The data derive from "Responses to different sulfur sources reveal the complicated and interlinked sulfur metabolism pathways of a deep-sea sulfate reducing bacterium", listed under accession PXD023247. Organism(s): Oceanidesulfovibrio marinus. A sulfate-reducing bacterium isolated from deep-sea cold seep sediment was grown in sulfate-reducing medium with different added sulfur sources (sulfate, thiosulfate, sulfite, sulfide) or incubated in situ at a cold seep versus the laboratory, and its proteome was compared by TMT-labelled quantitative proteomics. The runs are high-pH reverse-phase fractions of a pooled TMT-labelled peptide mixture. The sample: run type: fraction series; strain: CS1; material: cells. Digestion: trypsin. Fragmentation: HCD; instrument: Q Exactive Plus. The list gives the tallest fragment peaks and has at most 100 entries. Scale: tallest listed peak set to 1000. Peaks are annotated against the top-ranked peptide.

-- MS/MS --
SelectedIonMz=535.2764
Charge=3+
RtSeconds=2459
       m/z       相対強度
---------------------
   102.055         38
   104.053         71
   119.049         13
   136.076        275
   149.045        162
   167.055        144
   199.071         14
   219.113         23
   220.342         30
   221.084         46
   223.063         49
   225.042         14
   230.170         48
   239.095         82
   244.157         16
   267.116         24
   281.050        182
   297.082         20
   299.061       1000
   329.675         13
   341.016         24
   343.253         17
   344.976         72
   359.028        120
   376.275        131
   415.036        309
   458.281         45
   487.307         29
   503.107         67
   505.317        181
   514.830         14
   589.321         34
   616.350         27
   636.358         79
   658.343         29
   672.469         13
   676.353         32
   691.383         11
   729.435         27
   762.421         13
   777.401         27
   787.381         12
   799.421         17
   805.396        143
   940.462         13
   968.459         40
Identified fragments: y1 at 376.275, y2 at 505.317, y3 at 636.358, y4 at 799.421, b1 at 343.253, b2 at 458.281, b3 at 589.321, b4 at 676.353, b5 at 805.396, b6 at 968.459, y2-H2O at 487.307, y2-H2O++ at 244.157, b4-H2O at 658.343, b5-H2O at 787.381, a5 at 777.401, a6 at 940.462, immonium E at 102.055, immonium M at 104.053, immonium Y at 136.076, cleaved tag at 230.170
Peptide: [+229.1629]-LDMSEYMEK[+229.1629]
Confidence: 99%
Close rivals: n/a
PTMs: a TMT 6/10/11-plex tag on the N-terminus and a TMT 6/10/11-plex tag on K9; Chemical formula: C64[13C]8H116N12[15N]2O22S2; Monoisotopic mass: 1602.8039 Da; Share of listed intensity explained: 34%; Bond coverage: 8 of 8; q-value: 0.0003; Protein: Chaperone protein ClpB (clpB, A0ABX6NDD3)